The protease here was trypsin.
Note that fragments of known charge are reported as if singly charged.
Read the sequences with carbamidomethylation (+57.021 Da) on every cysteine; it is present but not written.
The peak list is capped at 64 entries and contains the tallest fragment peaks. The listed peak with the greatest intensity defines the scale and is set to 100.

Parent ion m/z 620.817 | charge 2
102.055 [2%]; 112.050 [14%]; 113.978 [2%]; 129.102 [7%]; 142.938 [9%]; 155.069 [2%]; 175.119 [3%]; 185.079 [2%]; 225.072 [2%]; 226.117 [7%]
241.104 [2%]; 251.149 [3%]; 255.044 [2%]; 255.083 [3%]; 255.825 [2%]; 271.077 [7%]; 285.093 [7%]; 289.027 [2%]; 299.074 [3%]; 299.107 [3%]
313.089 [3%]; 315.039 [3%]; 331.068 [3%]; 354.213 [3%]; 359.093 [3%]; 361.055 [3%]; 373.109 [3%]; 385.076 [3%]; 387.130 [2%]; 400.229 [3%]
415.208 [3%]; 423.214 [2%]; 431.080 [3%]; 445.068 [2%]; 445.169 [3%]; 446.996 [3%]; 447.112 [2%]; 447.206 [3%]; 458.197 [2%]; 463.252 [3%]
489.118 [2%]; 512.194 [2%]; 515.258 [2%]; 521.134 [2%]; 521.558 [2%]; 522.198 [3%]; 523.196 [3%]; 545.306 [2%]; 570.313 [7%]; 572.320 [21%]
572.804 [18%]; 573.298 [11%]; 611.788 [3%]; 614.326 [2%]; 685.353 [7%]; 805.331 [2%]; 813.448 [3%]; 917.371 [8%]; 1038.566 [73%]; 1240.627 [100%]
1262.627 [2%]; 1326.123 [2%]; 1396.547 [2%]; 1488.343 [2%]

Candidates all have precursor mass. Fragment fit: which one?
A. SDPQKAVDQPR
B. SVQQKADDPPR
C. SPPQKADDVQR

SDPQKAVDQPR, option A.

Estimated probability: 99%
Labelled peaks: {"1240.63": "precursor", "1038.57": "y9", "685.35": "y6", "813.45": "y7", "175.12": "y1", "400.23": "y3", "354.21": "int(PQK)", "614.33": "y5", "515.26": "y4"}